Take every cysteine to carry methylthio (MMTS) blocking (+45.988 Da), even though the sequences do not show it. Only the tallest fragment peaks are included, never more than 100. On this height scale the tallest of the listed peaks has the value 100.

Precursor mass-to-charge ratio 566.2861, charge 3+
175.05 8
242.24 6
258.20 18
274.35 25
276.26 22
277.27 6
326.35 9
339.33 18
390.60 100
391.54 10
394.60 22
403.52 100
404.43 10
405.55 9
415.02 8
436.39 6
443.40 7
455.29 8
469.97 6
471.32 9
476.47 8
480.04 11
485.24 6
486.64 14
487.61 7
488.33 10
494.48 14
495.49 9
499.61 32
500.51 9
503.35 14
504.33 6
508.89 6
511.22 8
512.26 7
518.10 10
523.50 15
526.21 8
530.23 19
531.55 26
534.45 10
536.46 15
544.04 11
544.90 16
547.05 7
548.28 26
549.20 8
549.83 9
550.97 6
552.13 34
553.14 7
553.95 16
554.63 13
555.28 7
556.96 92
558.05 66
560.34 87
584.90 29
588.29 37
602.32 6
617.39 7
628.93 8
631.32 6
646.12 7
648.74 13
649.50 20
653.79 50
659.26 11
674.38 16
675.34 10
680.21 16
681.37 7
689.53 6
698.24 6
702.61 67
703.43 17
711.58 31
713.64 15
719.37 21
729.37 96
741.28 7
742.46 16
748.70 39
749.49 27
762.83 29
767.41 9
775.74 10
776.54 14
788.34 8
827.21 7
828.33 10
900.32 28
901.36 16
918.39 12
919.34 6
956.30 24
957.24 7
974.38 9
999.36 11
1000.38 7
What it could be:
  EAAEKYPEVKFEEK: 99%
Mods: none | Share of listed intensity explained: 29% | Cleavages seen: 8 of 13 | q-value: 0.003 | Protein's organism: Bemisia tabaci | Order taken from the database: E1-A2, E4-K5, P7-E8, F11-E12, E13-K14
Labelled peaks: {"276.26": "y2", "390.60": "y9 3+ or y6 2+", "499.61": "y12 3+", "503.35": "y8 2+", "511.22": "b5-H2O", "552.13": "y4", "553.14": "y4 isotope", "560.34": "p-H2O 3+", "584.90": "y9 2+", "674.38": "b6-H2O", "680.21": "y5", "681.37": "y5 isotope", "702.61": "b12-H2O 2+", "711.58": "b12 2+", "713.64": "y11 2+", "748.70": "y12 2+", "918.39": "b8", "919.34": "b8 isotope"}

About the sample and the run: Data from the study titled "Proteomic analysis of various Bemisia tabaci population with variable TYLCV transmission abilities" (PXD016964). Sample species: Bemisia tabaci. Enzyme used for proteolysis: trypsin. Spectra from LTQ Orbitrap Velos. Fragments were measured at unit resolution, so match them within 0.5 m/z.